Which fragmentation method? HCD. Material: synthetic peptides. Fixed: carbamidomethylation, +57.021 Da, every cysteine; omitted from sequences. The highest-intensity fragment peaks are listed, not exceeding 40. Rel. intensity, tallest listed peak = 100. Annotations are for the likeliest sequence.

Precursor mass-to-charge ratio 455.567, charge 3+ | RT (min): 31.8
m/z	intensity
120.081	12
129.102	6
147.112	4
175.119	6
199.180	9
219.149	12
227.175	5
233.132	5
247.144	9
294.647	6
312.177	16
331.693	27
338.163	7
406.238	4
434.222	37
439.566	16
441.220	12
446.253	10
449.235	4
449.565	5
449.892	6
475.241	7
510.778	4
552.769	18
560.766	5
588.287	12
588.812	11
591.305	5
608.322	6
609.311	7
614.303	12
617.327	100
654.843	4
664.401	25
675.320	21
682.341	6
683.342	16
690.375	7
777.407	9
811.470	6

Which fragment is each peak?
175.119: y1
312.177: y2
441.220: y3
588.287: y4
294.647: y4^2
675.320: y5
338.163: y5^2
588.812: y9^2
617.327: y10^2
591.305: b5
690.375: b6
777.407: b7
608.322: y10-H2O^2
449.565: parent-H2O^3
449.892: parent-NH3^3
219.149: internal FV-CO
247.144: internal FV
120.081: imm F

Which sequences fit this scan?
- MGVRFVSFEHR, probability 99%

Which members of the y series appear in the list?
y1, y2, y3, y4, y5, y9 and y10.

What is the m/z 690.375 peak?
Ion b6 is the peak at m/z 690.375: the first 6 residues (MGVRFV), charge 1+.

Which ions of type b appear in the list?
b5, b6 and b7.